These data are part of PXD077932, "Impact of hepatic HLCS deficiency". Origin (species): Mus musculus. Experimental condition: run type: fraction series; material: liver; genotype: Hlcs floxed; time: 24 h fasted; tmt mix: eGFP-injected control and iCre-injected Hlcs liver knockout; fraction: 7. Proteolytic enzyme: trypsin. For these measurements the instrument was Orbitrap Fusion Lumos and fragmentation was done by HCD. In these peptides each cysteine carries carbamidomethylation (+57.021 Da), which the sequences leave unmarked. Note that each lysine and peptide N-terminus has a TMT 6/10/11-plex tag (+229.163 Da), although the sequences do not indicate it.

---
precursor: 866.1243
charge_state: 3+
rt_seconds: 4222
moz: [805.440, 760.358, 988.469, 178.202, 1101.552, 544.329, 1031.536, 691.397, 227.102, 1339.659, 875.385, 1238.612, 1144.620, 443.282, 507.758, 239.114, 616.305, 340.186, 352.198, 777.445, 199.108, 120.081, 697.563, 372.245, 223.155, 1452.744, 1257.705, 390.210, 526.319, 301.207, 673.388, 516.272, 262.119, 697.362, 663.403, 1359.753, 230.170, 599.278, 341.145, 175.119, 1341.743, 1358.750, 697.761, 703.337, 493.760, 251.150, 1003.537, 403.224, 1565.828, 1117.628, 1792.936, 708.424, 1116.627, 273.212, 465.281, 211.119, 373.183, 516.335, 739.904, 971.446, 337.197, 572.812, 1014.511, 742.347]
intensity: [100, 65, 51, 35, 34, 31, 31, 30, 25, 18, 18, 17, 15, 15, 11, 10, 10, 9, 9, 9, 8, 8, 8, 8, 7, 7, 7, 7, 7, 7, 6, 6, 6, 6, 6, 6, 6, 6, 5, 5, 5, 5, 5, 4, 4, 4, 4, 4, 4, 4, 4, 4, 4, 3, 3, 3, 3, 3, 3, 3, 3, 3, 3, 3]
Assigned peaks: 175.119 is y(1) +R, 390.210 is y(3) +NT, 616.305 is y(5) +PE, 703.337 is y(6) +S, 760.358 is y(7) +G, 875.385 is y(8) +D, 988.469 is y(9) +L, 1101.552 is y(10) +I, 1238.612 is y(11) +H, 1339.659 is y(12) +T, 1452.744 is y(13) +I, 1565.828 is y(14) +L, 301.207 is b(1) +A, 372.245 is b(2) +A, 443.282 is b(3) +A, 544.329 is b(4) +T, 691.397 is b(5) +F, 805.440 is b(6) +N, 1031.536 is b(8) +PE, 1144.620 is b(9) +L, 1257.705 is b(10) +I, 1358.750 is b(11) +T, 373.183 is y(3)-NH3, 599.278 is y(5)-NH3, 742.347 is y(7)-H2O, 971.446 is y(9)-NH3, 526.319 is b(4)-H2O, 673.388 is b(5)-H2O, 1014.511 is b(8)-NH3, 273.212 is a(1), 516.335 is a(4), 663.403 is a(5), 777.445 is a(6), 1003.537 is a(8), 1116.627 is a(9), 199.108 is int. PE-CO, 211.119 is int. TH-CO, 223.155 is int. HI-CO, 227.102 is int. PE, 239.114 is int. TH, 251.150 is int. HI, 262.119 is int. FN, 340.186 is int. PEL, 341.145 is int. NPE, 352.198 is int. ITH, 465.281 is int. LITH, 120.081 is immonium F, 230.170 is cleaved tag, 1117.628 is a(9) 13C, 1359.753 is b(11) 13C
Best hit: AAATFNPELITHILDGSPENTR [secure, 99%]
Mods: only the fixed ones | Formula: C111[13C]4H183N30[15N]O37 | Monoisotopic mass: 2595.3496 Da | Precursor mass error: +0.6 ppm | Matched intensity: 87% | Bonds covered: 18 of 21 | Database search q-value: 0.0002 | Neutral mass: 2595.351 Da | Order taken from the database: P7-E8, P18-E19, N20-T21